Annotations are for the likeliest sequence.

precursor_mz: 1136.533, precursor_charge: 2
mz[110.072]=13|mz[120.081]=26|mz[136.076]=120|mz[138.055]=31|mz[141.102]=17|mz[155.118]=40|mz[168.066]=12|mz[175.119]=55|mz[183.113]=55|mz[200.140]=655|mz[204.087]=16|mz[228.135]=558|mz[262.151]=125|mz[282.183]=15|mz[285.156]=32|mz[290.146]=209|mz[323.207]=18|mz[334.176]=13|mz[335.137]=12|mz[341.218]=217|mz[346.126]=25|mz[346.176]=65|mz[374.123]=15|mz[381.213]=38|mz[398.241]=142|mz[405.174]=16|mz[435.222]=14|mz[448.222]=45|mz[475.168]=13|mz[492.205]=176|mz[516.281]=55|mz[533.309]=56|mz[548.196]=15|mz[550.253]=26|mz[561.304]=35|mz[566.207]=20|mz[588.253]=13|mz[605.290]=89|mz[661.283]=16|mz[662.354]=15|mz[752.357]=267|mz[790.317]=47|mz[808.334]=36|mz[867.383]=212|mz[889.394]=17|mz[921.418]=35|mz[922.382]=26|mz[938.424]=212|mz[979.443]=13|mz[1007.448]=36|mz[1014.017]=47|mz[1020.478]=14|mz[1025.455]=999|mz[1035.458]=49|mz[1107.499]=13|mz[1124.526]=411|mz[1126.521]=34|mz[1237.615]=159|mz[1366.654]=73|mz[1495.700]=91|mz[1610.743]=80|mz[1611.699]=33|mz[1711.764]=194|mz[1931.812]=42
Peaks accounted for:
- imm F, 120.081
- imm Y, 136.076
- y1, 175.119
- a2, 200.140
- b2, 228.135
- y2, 290.146
- b3-H2O, 323.207
- internal LGY, 334.176
- b3, 341.218
- internal TDE, 346.126
- internal DEE, 374.123
- b4-NH3, 381.213
- b4, 398.241
- y3, 405.174
- internal LGYT, 435.222
- internal TDEE, 475.168
- y4, 492.205
- a5, 533.309
- b5, 561.304
- y5, 605.290
- b6, 662.354
- y6, 752.357
- y7, 867.383
- b8-NH3, 889.394
- y8, 938.424
- y9-H2O, 1007.448
- y9, 1025.455
- b9, 1035.458
- y10-NH3, 1107.499
- y10, 1124.526
- y11, 1237.615
- y12, 1366.654
- y13, 1495.700
- y15, 1711.764
Proposed peptide: NILGYTDEELVSADFISDS[Formyl]R - probable, 85%
PTMs: formylation on S19 | Molecular formula: C98H150N24O38 | Matched intensity: 84% | Bonds covered: 18 of 19 | Measured neutral mass: 2271.051 Da

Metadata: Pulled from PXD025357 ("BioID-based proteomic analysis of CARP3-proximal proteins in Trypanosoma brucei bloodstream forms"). The sample analysed here came from Trypanosoma brucei. Sample details: material: cells; time: bloodstream form. The protease here was trypsin. Mass spectrometer: Q Exactive. Peaks come from MaxQuant's processed lists, in which most multiply charged fragments are given as 1+.